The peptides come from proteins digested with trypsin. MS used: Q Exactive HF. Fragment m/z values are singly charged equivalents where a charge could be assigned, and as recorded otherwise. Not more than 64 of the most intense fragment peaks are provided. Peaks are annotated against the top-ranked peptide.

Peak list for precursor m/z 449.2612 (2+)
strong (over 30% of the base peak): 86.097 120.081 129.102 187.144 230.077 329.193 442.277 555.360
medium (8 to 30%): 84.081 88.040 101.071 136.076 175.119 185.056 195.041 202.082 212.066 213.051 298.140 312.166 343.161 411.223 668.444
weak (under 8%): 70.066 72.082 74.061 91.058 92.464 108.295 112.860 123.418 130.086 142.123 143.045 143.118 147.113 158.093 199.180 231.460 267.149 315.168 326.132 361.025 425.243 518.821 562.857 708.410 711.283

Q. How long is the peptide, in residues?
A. The peptide is 8 residues long.

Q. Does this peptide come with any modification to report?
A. No, there is none to report.

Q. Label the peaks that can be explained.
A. 175.119 [y1], 329.193 [y3], 442.277 [y4], 555.360 [y5], 668.444 [y6], 230.077 [b2], 343.161 [b3], 158.093 [y1-NH3], 312.166 [y3-NH3], 212.066 [b2-H2O], 213.051 [b2-NH3], 326.132 [b3-NH3], 88.040 [a1], 202.082 [a2], 315.168 [a3], 70.066 [imm P], 86.097 [imm L/I]

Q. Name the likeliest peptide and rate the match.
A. DNLLLPGR 99%

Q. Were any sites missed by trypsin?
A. No missed sites.

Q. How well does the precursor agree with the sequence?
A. The expected m/z is 449.2613, making the error -0.1 ppm.

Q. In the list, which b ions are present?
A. b2 and b3.

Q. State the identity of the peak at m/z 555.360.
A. The signal at m/z 555.360 corresponds to y5, namely the last 5 residues (LLPGR), charge 1+.